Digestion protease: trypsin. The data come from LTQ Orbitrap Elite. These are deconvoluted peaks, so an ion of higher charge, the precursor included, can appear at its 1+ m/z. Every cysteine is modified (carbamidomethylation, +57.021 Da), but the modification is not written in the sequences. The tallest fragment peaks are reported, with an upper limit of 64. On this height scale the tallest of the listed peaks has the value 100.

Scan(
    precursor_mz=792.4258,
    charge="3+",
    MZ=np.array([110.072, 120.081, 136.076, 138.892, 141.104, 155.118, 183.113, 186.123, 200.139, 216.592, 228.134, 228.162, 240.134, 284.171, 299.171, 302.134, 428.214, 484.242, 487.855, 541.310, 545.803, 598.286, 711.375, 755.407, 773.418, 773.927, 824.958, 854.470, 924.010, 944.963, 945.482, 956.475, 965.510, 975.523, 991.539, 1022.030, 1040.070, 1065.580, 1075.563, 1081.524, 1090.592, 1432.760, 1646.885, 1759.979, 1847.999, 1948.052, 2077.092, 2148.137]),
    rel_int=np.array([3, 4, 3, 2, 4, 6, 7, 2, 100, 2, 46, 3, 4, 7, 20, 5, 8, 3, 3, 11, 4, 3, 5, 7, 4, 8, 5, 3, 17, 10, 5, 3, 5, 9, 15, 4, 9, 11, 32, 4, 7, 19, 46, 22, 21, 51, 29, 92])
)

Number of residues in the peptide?
It contains 22 residues.

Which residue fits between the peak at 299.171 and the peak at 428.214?
Observed difference: 129.043. Matching residue: glutamate (E). Residue mass: 129.043.

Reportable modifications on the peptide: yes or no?
The answer is no.

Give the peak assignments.
H immonium 110.072
a2 200.139
b2 228.134
y2 284.171
b3 299.171
internal AET 302.134
b4 428.214
y5 541.310
y10 2+ 545.803
b6-H2O 598.286
b7-H2O 711.375
y7 755.407
y14 2+ 773.418
y8 854.470
y17 2+ 924.010
y18-H2O 2+ 965.510
y9 991.539
y20-H2O 2+ 1065.580
y10 1090.592
y13 1432.760
y15 1646.885
y16 1759.979
y18 1948.052
y19 2077.092
y20 2148.137

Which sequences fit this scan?
NIAETSITINDIVHVVDSGLHK
Est. probability: 99%
Close rivals: none

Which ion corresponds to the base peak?
m/z 200.139, ion a2, the first 2 residues (NI), charge 1+, minus CO.

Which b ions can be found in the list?
b2, b3 and b4.